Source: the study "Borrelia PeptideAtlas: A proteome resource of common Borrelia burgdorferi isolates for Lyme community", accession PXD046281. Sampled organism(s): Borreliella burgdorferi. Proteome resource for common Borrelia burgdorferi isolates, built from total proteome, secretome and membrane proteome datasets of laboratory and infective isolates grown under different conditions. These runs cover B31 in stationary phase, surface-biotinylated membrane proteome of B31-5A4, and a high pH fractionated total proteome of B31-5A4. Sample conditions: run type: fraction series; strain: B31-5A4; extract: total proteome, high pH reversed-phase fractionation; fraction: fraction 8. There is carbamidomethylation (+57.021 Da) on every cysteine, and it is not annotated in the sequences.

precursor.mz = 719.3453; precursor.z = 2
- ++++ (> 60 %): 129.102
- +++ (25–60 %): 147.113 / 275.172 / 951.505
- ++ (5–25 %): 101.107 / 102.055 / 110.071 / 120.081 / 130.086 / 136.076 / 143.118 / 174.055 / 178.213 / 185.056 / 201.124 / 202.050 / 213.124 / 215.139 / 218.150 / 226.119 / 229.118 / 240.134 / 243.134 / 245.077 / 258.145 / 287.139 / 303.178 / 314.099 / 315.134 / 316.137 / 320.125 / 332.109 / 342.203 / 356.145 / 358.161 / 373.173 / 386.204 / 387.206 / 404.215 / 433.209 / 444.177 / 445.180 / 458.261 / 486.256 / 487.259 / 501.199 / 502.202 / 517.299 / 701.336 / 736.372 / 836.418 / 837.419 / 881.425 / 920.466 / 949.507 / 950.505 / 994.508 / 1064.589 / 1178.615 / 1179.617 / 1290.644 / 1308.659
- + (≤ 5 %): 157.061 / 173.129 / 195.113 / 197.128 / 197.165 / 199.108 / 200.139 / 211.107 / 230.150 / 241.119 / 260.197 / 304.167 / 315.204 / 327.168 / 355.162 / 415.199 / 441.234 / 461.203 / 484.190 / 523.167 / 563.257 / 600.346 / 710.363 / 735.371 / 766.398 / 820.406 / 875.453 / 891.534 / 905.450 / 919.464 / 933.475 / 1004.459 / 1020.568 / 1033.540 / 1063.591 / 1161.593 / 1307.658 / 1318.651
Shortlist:
  EKDKEFEQAN(deam)AK 95%
Modifications: deamidation on N10
Elemental formula: C61H96N16O24
Precursor error: -1.6 ppm
Bond coverage: 5 of 11
Observed mass: 1436.676 Da
Stretches of unproven order: E1-K2, K4-Q8, A9-N10
Fragment matches: y1 at 147.113 | y2 at 218.150 | y4 at 404.215 | b2 at 258.145 | b3 at 373.173 | y1-H2O at 129.102 | y1-NH3 at 130.086 | y2-H2O at 200.139 | y2-NH3 at 201.124 | y4-H2O at 386.204 | y11-H2O at 1290.644 | b2-H2O at 240.134 | b2-NH3 at 241.119 | b3-H2O at 355.162 | b3-NH3 at 356.145 | a1 at 102.055 | a2 at 230.150 | int QAN(deam) at 315.134 | int EQAN(deam) at 444.177 | immonium K at 101.107 | immonium F at 120.081